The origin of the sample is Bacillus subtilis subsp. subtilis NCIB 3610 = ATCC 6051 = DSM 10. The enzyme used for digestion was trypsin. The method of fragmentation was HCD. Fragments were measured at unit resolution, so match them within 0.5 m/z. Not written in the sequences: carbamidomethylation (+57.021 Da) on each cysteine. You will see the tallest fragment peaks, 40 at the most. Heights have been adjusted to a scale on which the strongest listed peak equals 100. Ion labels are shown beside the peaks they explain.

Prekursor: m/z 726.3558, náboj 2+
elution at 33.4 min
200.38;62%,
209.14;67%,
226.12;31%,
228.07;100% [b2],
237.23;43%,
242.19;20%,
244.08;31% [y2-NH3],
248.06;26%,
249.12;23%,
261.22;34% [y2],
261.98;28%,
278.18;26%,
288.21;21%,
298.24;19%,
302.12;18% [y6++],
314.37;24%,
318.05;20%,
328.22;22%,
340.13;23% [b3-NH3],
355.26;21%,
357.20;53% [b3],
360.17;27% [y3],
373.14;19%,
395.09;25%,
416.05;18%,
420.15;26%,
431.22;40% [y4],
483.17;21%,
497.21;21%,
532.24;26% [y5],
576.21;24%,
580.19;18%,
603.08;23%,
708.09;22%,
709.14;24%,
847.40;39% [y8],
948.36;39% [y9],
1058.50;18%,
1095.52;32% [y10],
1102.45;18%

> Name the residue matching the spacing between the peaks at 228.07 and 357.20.
A difference of 129.13 is observed; it matches glutamate (E), residue mass 129.04.

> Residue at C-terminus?
That is lysine (K).

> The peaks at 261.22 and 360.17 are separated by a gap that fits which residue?
The spacing of 98.95 matches valine (V), whose residue mass is 99.07.

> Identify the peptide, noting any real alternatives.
{"NIEFTDEATAVNK": "99%"}

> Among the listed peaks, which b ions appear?
b2 and b3.

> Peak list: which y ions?
y2, y3, y4, y5, y6, y8, y9 and y10.

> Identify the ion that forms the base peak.
m/z 228.07 = b2; the first 2 residues (NI), charge 1+.

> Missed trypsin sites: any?
The peptide contains none.